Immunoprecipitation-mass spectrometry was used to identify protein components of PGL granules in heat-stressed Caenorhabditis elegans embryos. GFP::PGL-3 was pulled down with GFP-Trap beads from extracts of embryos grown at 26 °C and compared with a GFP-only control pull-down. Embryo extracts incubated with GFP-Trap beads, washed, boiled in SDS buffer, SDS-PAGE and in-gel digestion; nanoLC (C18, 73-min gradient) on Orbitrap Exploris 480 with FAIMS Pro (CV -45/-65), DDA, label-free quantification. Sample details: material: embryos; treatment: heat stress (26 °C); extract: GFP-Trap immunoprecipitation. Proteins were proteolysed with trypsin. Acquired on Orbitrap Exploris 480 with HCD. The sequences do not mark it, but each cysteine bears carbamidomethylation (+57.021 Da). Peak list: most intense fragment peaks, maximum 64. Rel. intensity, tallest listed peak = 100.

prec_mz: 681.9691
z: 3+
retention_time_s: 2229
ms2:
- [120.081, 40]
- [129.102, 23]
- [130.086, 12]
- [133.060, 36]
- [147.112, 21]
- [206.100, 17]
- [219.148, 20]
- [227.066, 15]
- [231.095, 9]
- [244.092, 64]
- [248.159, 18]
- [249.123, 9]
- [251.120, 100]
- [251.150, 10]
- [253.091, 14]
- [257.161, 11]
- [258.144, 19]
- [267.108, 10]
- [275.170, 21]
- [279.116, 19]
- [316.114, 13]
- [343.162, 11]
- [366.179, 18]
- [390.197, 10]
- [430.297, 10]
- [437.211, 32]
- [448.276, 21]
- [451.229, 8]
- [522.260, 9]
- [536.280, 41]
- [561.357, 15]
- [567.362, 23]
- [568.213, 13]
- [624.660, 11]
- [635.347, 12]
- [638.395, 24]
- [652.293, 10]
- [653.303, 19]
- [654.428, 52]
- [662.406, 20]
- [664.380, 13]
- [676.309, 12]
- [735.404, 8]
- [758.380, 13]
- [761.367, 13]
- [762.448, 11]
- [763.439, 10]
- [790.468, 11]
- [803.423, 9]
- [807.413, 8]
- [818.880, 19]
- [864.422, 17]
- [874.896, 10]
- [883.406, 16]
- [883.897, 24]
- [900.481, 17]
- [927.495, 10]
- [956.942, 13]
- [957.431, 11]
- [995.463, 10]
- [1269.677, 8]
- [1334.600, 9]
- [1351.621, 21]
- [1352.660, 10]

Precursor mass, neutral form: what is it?
Take the m/z, subtract 1.00728, multiply what remains by 3, and you get 2042.885 Da.

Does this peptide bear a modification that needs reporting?
Nope.

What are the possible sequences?
MFEDAVNNDDKIDFDQK
How sure: 99%
Competing matches: nothing close

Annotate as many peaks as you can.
{"y1": 147.11, "y2": 275.17, "y3": 390.20, "y5": 652.29, "y11": 1351.62, "y11++": 676.31, "y13++": 761.37, "y14++": 818.88, "y15++": 883.41, "y16++": 956.94, "b2": 279.12, "y1-H2O": 129.10, "y1-NH3": 130.09, "y2-H2O": 257.16, "y2-NH3": 258.14, "y11-NH3": 1334.60, "y15-NH3++": 874.90, "a2": 251.12, "internal EDA": 316.11, "immonium F": 120.08}